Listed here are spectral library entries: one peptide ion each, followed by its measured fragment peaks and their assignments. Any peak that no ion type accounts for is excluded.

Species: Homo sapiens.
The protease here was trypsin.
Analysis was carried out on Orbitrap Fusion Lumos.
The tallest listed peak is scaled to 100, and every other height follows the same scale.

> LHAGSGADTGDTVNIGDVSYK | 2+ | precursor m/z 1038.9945
(209.102,10) = HA internal
(223.155,19) = a2
(251.150,100) = b2
(310.176,21) = y2
(322.187,28) = b3
(397.207,28) = y3
(466.246,8) = b5
(496.273,22) = y4
(668.326,35) = y6
(709.326,12) = b8
(895.457,25) = y8
(982.427,15) = b11
(1095.568,15) = y10
(1182.526,12) = b13
(1267.615,11) = y12
(1296.581,13) = b14
(1755.790,14) = y18
(1826.846,20) = y19
Match confidence: almost certain

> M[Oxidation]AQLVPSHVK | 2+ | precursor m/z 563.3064
(110.071,11) = imm(H)
(129.102,39) = y1-H2O
(147.113,12) = y1
(155.081,6) = b2-CH4SO
(191.085,34) = a2
(219.079,24) = b2
(283.140,18) = b3-CH4SO
(284.168,7) = y5++
(347.138,49) = b3
(421.220,14) = VPSH internal
(460.226,22) = b4
(559.290,10) = b5
(567.325,100) = y5
(666.397,37) = y6
(779.477,37) = y7
(890.512,13) = y8-NH3
(907.535,17) = y8
(978.580,8) = y9
Match confidence: almost certain